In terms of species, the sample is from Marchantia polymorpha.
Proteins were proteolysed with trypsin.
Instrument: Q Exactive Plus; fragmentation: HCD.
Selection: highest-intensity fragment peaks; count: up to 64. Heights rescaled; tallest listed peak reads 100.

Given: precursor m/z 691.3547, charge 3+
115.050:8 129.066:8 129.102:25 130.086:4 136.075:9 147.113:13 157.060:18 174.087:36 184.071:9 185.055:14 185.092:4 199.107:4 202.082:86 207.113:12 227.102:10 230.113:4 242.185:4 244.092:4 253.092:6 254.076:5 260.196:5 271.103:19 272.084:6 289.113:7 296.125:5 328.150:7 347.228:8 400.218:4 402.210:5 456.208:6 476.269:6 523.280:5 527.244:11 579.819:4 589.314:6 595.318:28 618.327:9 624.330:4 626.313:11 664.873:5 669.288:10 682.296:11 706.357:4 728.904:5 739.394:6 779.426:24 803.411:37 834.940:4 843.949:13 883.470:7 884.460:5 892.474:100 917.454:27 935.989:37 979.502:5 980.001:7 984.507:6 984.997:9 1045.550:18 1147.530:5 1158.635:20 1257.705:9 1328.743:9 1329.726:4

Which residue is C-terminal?
Lysine [K].

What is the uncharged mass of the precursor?
2071.042 Da, from (m/z − 1.00728) × 3.

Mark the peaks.
147.11: y1 +K, 260.20: y2 +L, 347.23: y3 +S, 476.27: y4 +E, 706.36: y6 +TE, 803.41: y7 +P, 402.21: y7^2+, 917.45: y8 +N, 1045.55: y9 +K, 523.28: y9^2+, 1158.64: y10 +L, 579.82: y10^2+, 1257.71: y11 +V, 1328.74: y12 +A, 664.87: y12^2+, 728.90: y13^2+ +Q, 779.43: y14^2+ +T, 843.95: y15^2+ +E, 892.47: y16^2+ +P, 595.32: y16^3+, 935.99: y17^2+ +S, 624.33: y17^3+, 979.50: y18^2+ +S, 202.08: b2 +NS, 289.11: b3 +S, 129.10: y1-H2O, 130.09: y1-NH3, 242.19: y2-H2O, 834.94: y15-H2O^2+, 883.47: y16-H2O^2+, 184.07: b2-H2O, 185.06: b2-NH3, 271.10: b3-H2O, 272.08: b3-NH3, 626.31: b12-H2O^2+, 174.09: a2, 185.09: SP internal, 199.11: PT internal, 227.10: PE internal, 230.11: TQ internal, 328.15: PET internal, 400.22: TQAV internal, 456.21: PETQ internal, 527.24: PETQA internal, 980.00: y18^2+ M+1

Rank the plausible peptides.
NSSPETQAVLKNPTEESLK
ID confidence: 99%